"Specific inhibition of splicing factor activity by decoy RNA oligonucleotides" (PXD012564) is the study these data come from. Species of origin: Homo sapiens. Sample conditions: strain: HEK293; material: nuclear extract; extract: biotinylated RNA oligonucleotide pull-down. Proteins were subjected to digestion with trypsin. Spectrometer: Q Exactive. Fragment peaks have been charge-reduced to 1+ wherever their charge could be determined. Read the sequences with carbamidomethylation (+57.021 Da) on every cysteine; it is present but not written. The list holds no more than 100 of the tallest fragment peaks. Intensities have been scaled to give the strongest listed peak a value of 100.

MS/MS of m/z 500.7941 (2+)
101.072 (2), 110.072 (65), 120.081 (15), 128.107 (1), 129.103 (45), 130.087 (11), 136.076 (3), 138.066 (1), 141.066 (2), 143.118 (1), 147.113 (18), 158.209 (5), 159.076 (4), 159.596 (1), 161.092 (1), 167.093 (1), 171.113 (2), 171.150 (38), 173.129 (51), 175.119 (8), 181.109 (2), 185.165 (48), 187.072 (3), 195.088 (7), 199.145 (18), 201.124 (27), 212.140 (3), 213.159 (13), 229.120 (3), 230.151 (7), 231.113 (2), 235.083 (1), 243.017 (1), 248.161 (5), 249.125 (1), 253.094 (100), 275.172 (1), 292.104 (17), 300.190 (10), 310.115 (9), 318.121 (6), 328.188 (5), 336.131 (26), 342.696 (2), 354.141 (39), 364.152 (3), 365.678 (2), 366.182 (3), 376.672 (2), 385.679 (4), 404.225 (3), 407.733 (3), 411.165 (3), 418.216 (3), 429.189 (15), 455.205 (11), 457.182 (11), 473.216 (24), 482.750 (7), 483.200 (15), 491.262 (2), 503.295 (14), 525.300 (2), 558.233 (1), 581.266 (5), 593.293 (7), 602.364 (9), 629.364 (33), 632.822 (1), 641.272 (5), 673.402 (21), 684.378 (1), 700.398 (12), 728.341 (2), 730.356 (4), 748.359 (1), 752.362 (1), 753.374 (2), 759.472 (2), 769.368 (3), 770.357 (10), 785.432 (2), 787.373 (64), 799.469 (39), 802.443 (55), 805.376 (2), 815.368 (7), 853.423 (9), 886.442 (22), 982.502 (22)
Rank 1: VVEAVVQTR, probability 0.99
Modifications: none
Chemical formula: C43H77N13O14
Calculated mass: 999.5713 Da
Precursor mass error: +2.3 ppm
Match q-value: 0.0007
Protein: KN motif and ankyrin repeat domain-containing protein 1 (KANK1, Q14678)
Organism: Homo sapiens
Neutral mass: 999.574 Da
Residues whose order the peaks leave open: Q7-T8
Marked peaks: immonium Q = 101.072 | a2 = 171.150 | y1 = 175.119 | b2 = 199.145 | a3 = 300.190 | b3 = 328.188 | y3 = 404.225 | y4 = 503.295 | y5 = 602.364 | y6 = 673.402 | y7 = 802.443